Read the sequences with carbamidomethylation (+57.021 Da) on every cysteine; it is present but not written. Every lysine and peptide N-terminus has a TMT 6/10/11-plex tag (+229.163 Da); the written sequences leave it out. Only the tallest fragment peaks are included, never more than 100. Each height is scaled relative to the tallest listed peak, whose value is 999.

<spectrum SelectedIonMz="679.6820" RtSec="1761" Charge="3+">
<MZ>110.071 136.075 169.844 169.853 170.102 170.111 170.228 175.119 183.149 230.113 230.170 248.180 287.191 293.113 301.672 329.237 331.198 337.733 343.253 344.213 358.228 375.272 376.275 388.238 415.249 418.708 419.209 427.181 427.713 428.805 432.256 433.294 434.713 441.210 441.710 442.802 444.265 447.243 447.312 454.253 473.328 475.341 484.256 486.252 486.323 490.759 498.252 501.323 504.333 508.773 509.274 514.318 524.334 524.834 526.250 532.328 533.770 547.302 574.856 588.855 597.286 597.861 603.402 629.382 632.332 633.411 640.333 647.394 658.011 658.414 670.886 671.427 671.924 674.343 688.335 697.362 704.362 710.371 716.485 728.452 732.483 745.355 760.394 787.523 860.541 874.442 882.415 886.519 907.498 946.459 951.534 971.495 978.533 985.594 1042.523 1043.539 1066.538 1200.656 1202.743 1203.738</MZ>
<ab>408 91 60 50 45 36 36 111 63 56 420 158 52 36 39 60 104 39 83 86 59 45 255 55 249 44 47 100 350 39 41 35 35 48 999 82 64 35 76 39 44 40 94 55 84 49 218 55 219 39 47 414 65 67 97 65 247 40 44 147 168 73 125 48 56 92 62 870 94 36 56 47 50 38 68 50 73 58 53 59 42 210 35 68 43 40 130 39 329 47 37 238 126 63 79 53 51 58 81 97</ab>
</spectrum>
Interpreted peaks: y1 +R = 175.119; y3 +PM(+15.99) = 419.209; y7 = 874.442; y8 +P = 971.495; y8^2 = 486.252; b1 +V = 329.237; b2 +D = 444.265; b4 +EN(+0.98) = 688.335; b5 +G = 745.355; b6 +H = 882.415; b6^2 = 441.710; b7^2 +I = 498.252; b8 +A = 1066.538; b8^2 = 533.770; y6-CH4SO = 697.362; y8-CH4SO = 907.498; y8-CH4SO^2 = 454.253; y9-CH4SO = 978.533; imm H = 110.071; tag ion = 230.170
ID: VDEN(+0.98)GHIAPIEVNPM(+15.99)R
Confidence: 98%
Theoretical neutral mass: 2036.0200 Da
Backbone bonds with an ion: 10 of 15
Precursor neutral mass: 2036.024 Da

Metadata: The sample was obtained from Oceanidesulfovibrio marinus. Conditions of this sample: run type: fraction series; strain: CS1; material: cells. Proteins were subjected to digestion with trypsin. Measured on Q Exactive Plus (HCD).